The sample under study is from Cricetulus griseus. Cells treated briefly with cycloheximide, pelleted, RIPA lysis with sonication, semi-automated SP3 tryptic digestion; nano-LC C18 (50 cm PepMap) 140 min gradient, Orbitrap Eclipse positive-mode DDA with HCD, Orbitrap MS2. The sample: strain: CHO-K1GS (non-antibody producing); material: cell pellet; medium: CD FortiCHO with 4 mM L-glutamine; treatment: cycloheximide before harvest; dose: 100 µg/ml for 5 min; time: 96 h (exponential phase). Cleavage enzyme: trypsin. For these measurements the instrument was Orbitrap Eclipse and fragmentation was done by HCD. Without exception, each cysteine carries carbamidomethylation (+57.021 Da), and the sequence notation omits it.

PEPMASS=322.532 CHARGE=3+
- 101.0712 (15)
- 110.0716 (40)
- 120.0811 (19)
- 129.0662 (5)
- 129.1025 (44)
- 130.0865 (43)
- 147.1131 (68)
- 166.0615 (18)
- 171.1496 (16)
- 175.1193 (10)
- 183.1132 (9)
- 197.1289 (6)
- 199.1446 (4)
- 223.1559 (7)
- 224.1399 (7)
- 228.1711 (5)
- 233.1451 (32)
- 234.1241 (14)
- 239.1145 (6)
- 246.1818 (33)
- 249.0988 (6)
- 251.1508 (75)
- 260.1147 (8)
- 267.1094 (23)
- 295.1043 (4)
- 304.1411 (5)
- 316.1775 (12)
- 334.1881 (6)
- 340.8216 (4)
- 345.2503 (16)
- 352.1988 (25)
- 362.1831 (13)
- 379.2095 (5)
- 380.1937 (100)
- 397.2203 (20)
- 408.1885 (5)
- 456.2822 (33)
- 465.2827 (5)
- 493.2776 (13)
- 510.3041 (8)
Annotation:
147.11  y1+
246.18  y2+
345.25  y3+
251.15  b2+
380.19  b3+
493.28  b4+
129.10  y1-H2O+
130.09  y1-NH3+
228.17  y2-H2O+
456.28  y4-NH3+
362.18  b3-H2O+
223.16  a2+
352.20  a3+
465.28  a4+
171.15  internal VV-CO
199.14  internal VV
239.11  internal HE-CO
249.10  internal HE-H2O
267.11  internal HE
101.07  immonium Q
110.07  immonium H
Ranking:
1) IHEIQVVK | 99%
PTMs: none
Elemental formula: C44H76N12O12
Calculated mass: 964.5706 Da
Matched intensity: 75%
Bonds covered: 6 of 7
From protein: Large ribosomal subunit protein bL19m (Mrpl19, G3H0P3)
Location: 171-178
Species: Cricetulus griseus
Order taken from the database: I1-H2